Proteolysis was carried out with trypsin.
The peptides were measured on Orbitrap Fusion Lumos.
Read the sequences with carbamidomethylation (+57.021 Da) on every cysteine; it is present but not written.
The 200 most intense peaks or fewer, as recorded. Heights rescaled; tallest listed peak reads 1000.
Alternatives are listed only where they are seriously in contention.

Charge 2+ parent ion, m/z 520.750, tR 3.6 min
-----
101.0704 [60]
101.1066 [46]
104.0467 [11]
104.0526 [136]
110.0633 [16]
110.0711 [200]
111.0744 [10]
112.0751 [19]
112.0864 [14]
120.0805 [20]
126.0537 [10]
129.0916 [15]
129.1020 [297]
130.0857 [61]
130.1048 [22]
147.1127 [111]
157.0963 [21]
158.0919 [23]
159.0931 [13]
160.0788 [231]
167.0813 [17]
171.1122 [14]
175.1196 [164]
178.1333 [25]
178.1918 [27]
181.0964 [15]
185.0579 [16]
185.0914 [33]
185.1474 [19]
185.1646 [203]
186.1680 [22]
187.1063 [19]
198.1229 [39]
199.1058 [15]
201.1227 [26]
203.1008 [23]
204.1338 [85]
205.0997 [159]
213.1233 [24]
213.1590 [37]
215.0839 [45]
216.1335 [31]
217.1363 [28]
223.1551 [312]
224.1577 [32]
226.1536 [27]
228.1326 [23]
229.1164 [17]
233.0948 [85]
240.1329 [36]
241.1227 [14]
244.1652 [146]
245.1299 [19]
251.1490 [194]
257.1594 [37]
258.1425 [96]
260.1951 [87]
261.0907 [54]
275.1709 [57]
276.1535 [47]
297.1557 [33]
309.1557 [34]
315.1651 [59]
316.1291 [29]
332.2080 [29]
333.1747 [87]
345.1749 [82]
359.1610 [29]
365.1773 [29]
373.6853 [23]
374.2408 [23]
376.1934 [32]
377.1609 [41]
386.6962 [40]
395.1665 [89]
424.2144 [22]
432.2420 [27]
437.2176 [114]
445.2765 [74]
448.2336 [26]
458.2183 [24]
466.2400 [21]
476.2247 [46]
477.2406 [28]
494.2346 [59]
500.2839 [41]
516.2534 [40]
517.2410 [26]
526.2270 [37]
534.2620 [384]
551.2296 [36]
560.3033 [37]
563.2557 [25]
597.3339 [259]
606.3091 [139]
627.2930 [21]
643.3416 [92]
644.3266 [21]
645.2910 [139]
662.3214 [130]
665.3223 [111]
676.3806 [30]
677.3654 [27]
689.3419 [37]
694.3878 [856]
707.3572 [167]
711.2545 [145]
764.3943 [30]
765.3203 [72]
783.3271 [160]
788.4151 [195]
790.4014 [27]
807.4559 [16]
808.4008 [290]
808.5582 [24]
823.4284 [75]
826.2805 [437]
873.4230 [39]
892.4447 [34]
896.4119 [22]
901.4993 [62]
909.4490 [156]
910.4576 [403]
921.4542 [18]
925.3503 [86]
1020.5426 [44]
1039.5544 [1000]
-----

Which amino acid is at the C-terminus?
K, that is, lysine.

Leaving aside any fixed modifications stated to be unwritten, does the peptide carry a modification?
Nope.

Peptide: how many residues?
Residue count: 10.

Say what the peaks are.
101.11 (imm(K)); 104.05 (imm(M)); 129.10 (y1-H2O); 130.09 (y1-NH3); 130.10 (y1-H2O+i); 147.11 (y1); 187.11 (y2-NH3); 204.13 (y2); 205.10 (a2); 215.08 (b2-H2O); 233.09 (b2); 315.17 (y3-H2O); 316.13 (b3-H2O); 333.17 (y3); 345.17 (y7-H2O(2+)); 432.24 (y4); 606.31 (y6); 689.34 (y7-H2O); 707.36 (y7); 790.40 (y8-H2O); 808.40 (y8); 909.45 (y9)

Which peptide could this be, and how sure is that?
MTTTSSVEGK
How sure: 0.99

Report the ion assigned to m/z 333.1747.
That peak, m/z 333.1747, is y3: the last 3 residues (EGK), charge 1+.